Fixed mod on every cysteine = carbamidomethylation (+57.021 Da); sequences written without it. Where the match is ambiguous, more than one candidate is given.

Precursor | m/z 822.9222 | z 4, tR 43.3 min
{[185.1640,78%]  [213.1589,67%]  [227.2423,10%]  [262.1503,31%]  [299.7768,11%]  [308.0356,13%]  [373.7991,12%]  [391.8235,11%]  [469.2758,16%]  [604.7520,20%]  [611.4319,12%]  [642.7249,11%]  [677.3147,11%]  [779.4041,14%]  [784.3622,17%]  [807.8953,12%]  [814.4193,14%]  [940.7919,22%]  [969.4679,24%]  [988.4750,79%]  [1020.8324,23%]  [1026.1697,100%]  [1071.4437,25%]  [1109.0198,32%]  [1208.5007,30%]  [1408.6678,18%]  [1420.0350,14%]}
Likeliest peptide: VLLGSTSTSLLHYASGPVVVVHGDDQAAHDSR
Match confidence: 90%
Formula: C142H226N42O48
Mass error: +1.9 ppm
Bond coverage: 8 of 31
Protein: Universal stress protein MSMEG_3950/MSMEI_3859 (MSMEG_3950, A0QZA1)
Observed mass: 3287.660 Da
Matched peaks:
mz,ion
1026.1697,y30³⁺
988.4750,y29³⁺
185.1640,a2
213.1589,b2
1109.0198,y21²⁺
262.1503,y2
1208.5007,y11
1071.4437,y10
969.4679,y28³⁺
604.7520,y11²⁺
784.3622,y7

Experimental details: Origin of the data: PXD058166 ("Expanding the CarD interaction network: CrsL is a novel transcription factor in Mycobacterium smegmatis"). Origin (species): Mycolicibacterium smegmatis. Recorded for this sample: material: cells; genotype: CarD-FLAG; treatment: anhydrotetracycline induction; dose: 1 ng/mL anhydrotetracycline; time: stationary phase (24 h); medium: Middlebrook 7H9 with 0.2% glycerol and 0.05% Tween 80; extract: anti-FLAG immunoprecipitation eluate. Proteins were cut into peptides with trypsin. Fragment spectra were generated by HCD and measured on Orbitrap Fusion Lumos.